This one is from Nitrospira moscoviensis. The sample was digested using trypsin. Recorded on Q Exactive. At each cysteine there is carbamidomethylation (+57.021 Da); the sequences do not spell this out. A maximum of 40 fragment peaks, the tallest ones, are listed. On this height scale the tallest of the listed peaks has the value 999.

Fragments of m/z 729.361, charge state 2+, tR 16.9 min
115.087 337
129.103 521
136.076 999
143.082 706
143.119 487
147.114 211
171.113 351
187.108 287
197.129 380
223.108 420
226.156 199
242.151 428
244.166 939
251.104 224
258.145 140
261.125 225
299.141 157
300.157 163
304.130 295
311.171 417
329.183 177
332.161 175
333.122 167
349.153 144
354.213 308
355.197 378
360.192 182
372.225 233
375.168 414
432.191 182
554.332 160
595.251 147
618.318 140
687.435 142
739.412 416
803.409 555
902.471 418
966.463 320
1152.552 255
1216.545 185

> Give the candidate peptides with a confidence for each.
AAVSYYGQM[Oxidation]VQPK [almost certain]

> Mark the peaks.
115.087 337 a2
129.103 521 y1-H2O
136.076 999 imm Y
143.082 706 b2
143.119 487 internal-AV-CO
147.114 211 y1
171.113 351 internal-AV
187.108 287 internal-VS
197.129 380 ?
223.108 420 internal-SY-CO
226.156 199 y2-H2O
242.151 428 b3
244.166 939 y2
251.104 224 internal-SY
258.145 140 internal-AVS
261.125 225 ?
299.141 157 ?
300.157 163 ?
304.130 295 ?
311.171 417 b4-H2O
329.183 177 b4
332.161 175 ?
333.122 167 internal-GQM[Oxidation]
349.153 144 internal-YGQ
354.213 308 y3-H2O
355.197 378 y3-NH3
360.192 182 ?
372.225 233 y3
375.168 414 internal-QM[Oxidation]V
432.191 182 internal-GQM[Oxidation]V
554.332 160 y5-CH4SO
595.251 147 ?
618.318 140 ?
687.435 142 ?
739.412 416 y7-CH4SO
803.409 555 y7
902.471 418 y8-CH4SO
966.463 320 ?
1152.552 255 ?
1216.545 185 ?

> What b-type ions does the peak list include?
b2, b3 and b4.

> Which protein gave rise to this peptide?
Putative Carboxymethylenebutenolidase (NITMOv2_2241, A0A0K2GDG4), residues 170 to 182.

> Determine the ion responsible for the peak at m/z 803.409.
The peak at m/z 803.409 belongs to y7, i.e. the last 7 residues (GQMVQPK), charge 1+.

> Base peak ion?
The annotation at m/z 136.076 is imm Y, which stands for the immonium ion of tyrosine.